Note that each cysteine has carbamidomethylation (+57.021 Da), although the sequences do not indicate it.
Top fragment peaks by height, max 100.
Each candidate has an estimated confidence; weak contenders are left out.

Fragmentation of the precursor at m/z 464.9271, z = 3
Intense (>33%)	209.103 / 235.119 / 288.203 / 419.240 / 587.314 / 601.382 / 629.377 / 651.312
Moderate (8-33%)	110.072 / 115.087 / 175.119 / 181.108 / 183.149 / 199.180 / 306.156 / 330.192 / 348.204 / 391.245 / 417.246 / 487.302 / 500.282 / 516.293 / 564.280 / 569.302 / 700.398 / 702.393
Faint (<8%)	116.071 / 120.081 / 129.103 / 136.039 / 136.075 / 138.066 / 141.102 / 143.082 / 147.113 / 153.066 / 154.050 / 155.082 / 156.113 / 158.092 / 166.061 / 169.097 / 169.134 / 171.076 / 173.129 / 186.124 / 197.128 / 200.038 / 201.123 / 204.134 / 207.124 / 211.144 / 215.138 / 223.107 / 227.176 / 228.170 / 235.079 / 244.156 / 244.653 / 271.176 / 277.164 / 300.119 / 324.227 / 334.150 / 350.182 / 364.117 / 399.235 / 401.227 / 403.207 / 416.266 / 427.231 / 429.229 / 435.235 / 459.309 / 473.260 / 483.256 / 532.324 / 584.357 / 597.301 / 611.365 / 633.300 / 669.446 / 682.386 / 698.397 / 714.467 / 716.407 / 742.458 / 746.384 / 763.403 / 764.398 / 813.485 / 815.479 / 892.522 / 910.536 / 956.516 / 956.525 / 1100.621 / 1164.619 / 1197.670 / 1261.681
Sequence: LPHAPLLSM(ox)ELR
Chance of being right: 99%
Chemical formula: C62H105N17O17S
Mass error: -0.0 ppm
Share of listed intensity explained: 78%
Precursor neutral mass: 1391.759 Da
Order taken from the database: none
Labelled peaks:
immonium H	110.072
int AP-CO	141.102
y1-NH3	158.092
int AP	169.097
int LS-CO	173.129
y1	175.119
int HA-CO	181.108
a2	183.149
int LL-CO	199.180
int LS	201.123
int PH-CO	207.124
int HA	209.103
b2	211.144
int LL	227.176
int PH	235.119
y2-NH3	271.176
y2	288.203
int PHA	306.156
int PLL	324.227
b3-H2O	330.192
b3	348.204
int SM(ox)E	364.117
a4	391.245
y3-H2O	399.235
b4-H2O	401.227
int PHAP	403.207
y3	417.246
b4	419.240
y11+++	427.231
y4-CH4SO	500.282
b5	516.293
y4	564.280
y5-CH4SO	587.314
a6	601.382
b6-H2O	611.365
b6	629.377
y5-H2O	633.300
y5	651.312
y6-CH4SO	700.398
a7	714.467
b7	742.458
y6-H2O	746.384
y6	764.398
y7-CH4SO	813.485
y8-CH4SO	910.536
y8-H2O	956.525
y10-H2O	1164.619
y11-H2O	1261.681

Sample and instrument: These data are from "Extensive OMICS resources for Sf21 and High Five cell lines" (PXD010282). The study covers Spodoptera frugiperda and Trichoplusia ni. Sample conditions: strain: Sf21; material: cells; extract: tryptic peptides, high pH reversed-phase prefractionated; method: MaxQuant Andromeda peak list, HCD FTMS. The peptides result from digestion with trypsin. These are deconvoluted peaks, so an ion of higher charge, the precursor included, can appear at its 1+ m/z.